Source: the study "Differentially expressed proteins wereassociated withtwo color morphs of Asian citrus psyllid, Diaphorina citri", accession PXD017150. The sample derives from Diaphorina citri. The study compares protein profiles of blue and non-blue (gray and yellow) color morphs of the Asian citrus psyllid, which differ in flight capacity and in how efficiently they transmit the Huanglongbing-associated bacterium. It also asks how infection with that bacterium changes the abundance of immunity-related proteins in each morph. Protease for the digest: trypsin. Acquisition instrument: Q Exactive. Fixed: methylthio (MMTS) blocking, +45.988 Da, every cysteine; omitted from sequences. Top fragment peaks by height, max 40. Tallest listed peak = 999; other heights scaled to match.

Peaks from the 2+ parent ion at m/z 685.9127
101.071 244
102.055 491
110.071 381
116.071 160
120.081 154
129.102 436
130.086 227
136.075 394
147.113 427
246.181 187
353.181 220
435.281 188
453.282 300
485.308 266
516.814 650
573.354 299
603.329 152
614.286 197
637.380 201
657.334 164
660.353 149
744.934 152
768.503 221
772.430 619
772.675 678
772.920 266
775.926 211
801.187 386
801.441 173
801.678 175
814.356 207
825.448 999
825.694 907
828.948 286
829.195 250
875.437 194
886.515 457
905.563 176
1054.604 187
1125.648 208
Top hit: (pyro)-QALGIHGLLPAAVK
Assignment confidence: very strong, 99%
Other candidates: none in contention
Molecular formula: C64H107N17O16; Backbone bonds with an ion: 8 of 13; Residues the ladder does not order: Q1-G4, P10-A11
Ion assignments: 886.515 [b9]; 129.102 [y1-H2O]; 147.113 [y1]; 110.071 [imm. H]; 453.282 [y9^2+]; 485.308 [y5]; 101.071 [imm. Q]; 130.086 [y1-NH3]; 768.503 [y8]; 353.181 [b4]; 1125.648 [b12]; 246.181 [y2]; 1054.604 [b11]; 905.563 [y9]; 603.329 [b6]; 660.353 [b7]